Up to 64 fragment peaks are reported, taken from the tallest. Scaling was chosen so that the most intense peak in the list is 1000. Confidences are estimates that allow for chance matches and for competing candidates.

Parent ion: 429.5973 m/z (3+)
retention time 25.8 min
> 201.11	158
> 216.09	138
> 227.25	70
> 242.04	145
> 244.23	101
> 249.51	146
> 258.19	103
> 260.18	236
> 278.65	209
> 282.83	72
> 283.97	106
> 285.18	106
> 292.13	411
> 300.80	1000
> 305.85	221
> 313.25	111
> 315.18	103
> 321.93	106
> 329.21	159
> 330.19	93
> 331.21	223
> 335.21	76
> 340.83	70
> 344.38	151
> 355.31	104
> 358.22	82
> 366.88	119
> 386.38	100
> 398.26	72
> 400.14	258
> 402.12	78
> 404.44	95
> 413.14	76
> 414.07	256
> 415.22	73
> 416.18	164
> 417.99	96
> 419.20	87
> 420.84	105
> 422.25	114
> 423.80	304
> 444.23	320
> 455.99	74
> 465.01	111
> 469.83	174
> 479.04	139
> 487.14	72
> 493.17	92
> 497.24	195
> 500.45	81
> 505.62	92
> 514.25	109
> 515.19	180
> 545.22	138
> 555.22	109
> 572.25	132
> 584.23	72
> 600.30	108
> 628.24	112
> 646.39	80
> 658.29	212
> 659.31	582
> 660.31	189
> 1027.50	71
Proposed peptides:
#1 RKETLSQLAIK | secure
Calculated mass: 1285.7718 Da
Share of listed intensity explained: 40%
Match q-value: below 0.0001
Protein: RNA-binding protein KhpB (khpB, Q01620)
Location: 142-152
Taxon: Bacillus subtilis
Precursor neutral mass: 1285.770 Da
Order not shown by the fragments: R1-K2, I10-K11
Explained peaks: 659.31 is y6, 444.23 is y4, 423.80 is precursor-H2O^3, 414.07 is b3, 260.18 is y2, 331.21 is y3, 497.24 is b4-H2O, 660.31 is y6 isotope, 515.19 is b4, 469.83 is b8-H2O^2, 479.04 is b8^2, 572.25 is y5, 422.25 is b7^2, 628.24 is b5, 555.22 is y5-NH3, 514.25 is b9^2, 285.18 is b2, 258.19 is b4^2, 358.22 is b6^2, 413.14 is b7-H2O^2, 415.22 is b3 isotope, 487.14 is a4, 1027.50 is b9

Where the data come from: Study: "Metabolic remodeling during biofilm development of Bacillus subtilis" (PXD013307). Taxonomy: Bacillus subtilis subsp. subtilis NCIB 3610 = ATCC 6051 = DSM 10. Experimental condition: strain: NCIB 3610; material: pellicle biofilm cells; time: 32 h. Proteins were digested with trypsin. Acquired with HCD fragmentation. The fragment scans are low resolution (about ±0.5 m/z).